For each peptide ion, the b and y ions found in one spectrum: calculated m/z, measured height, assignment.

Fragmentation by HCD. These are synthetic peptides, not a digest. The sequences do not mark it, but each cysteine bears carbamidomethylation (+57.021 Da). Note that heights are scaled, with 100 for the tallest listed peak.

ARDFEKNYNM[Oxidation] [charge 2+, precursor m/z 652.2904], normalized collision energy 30
166.053=63 = y1;
228.146=22 = b2;
280.096=100 = y2;
343.172=22 = b3;
431.214=27 = b7++;
443.159=46 = y3;
490.241=25 = b4;
512.746=46 = b8++;
569.767=77 = b9++;
619.283=81 = b5;
685.297=16 = y5;
747.378=79 = b6;
861.421=66 = b7;
1024.485=65 = b8;
1076.435=17 = y8;
1138.528=38 = b9

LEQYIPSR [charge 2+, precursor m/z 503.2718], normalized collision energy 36
175.119=21 = y1;
243.134=22 = b2;
262.151=4 = y2;
359.204=100 = y3;
371.193=12 = b3;
472.288=34 = y4;
534.256=2 = b4;
635.351=58 = y5;
763.410=58 = y6;
892.452=16 = y7

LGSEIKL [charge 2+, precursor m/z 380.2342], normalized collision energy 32
132.102=16 = y1;
171.113=28 = b2;
258.145=6 = b3;
260.197=100 = y2;
314.687=3 = b6++;
373.281=28 = y3;
387.187=25 = b4;
500.271=2 = b5;
502.324=4 = y4;
589.356=15 = y5;
628.366=20 = b6;
646.377=55 = y6

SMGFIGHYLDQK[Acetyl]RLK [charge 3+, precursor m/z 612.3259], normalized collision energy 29
219.080=14 = b2;
276.101=9 = b3;
423.170=3 = b4;
553.322=2 = y8++;
586.404=2 = y4;
621.851=7 = y9++;
650.362=27 = y10++;
706.904=23 = y11++;
714.462=6 = y5;
780.438=10 = y12++;
808.949=100 = y13++;
829.489=4 = y6;
874.469=3 = y14++;
942.573=6 = y7;
1105.636=7 = y8;
1299.717=2 = y10

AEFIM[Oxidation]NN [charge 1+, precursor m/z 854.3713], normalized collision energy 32
133.061=3 = y1;
201.087=45 = b2;
247.104=21 = y2;
348.155=100 = b3;
394.139=69 = y3;
461.239=24 = b4;
507.223=6 = y4;
608.275=12 = b5

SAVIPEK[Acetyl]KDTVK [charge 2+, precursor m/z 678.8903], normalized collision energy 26
147.113=3 = y1;
159.076=5 = b2;
258.145=62 = b3;
347.229=3 = y3;
371.229=13 = b4;
462.256=1 = y4;
493.779=41 = y8++;
550.322=20 = y9++;
590.351=1 = y5;
599.856=5 = y10++;
635.374=1 = y11++;
760.456=2 = y6;
889.499=2 = y7;
986.552=100 = y8;
1010.552=2 = b9;
1099.636=10 = y9;
1198.704=1 = y10;
1210.668=2 = b11

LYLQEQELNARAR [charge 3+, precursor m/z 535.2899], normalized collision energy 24
277.155=19 = b2;
390.239=3 = b3;
415.236=1 = y7++;
479.265=5 = y8++;
543.786=16 = y9++;
607.815=34 = y10++;
647.340=2 = b5;
664.357=100 = y11++;
745.889=21 = y12++

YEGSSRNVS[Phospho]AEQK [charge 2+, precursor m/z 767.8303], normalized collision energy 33
147.113=96 = y1;
275.171=100 = y2;
293.113=65 = b2;
350.135=19 = b3;
404.214=30 = y3;
475.251=35 = y4;
680.300=25 = b6;
794.343=24 = b7;
893.411=42 = b8;
1260.489=26 = b11

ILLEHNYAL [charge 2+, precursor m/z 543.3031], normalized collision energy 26
132.102=42 = y1;
203.139=26 = y2;
227.175=61 = b2;
340.259=3 = b3;
360.706=4 = b6++;
430.219=3 = y7++;
442.237=24 = b7++;
477.756=12 = b8++;
486.761=2 = y8++;
606.361=4 = b5;
617.304=12 = y5;
720.404=17 = b6;
746.347=13 = y6;
859.431=100 = y7;
883.467=58 = b7;
954.504=69 = b8;
972.515=37 = y8